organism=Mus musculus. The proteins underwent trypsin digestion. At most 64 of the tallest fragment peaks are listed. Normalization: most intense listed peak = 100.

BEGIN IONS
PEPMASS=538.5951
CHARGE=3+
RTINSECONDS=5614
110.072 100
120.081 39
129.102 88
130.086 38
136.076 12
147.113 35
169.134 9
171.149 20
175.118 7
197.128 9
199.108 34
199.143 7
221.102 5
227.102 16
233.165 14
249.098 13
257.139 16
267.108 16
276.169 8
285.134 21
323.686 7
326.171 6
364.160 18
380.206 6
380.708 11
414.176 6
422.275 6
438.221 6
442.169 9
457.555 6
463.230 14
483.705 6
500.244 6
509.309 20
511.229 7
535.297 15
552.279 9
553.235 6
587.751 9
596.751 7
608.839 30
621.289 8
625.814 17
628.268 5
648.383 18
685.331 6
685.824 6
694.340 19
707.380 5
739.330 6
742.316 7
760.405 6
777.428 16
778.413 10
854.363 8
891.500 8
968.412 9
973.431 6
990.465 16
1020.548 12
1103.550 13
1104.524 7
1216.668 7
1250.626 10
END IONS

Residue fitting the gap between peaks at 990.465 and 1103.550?
The gap is 113.085, which matches leucine or isoleucine (L/I), residue mass 113.084.

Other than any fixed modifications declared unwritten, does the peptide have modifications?
The answer is no.

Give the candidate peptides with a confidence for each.
* PEHFLDDNHSFKK	confident

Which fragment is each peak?
147.113 y1; 422.275 y3; 509.309 y4; 323.686 y5^2; 760.405 y6; 380.708 y6^2; 438.221 y7^2; 990.465 y8; 1103.550 y9; 552.279 y9^2; 1250.626 y10; 625.814 y10^2; 694.340 y11^2; 463.230 y11^3; 227.102 b2; 364.160 b3; 511.229 b4; 739.330 b6; 854.363 b7; 968.412 b8; 553.235 b9^2; 596.751 b10^2; 129.102 y1-H2O; 130.086 y1-NH3; 973.431 y8-NH3; 685.331 y11-H2O^2; 685.824 y11-NH3^2; 587.751 b10-H2O^2; 199.108 a2; 249.098 int EH-H2O; 257.139 int HF-CO; 267.108 int EH; 276.169 int FK; 285.134 int HF; 414.176 int EHF; 110.072 Imm-H; 120.081 Imm-F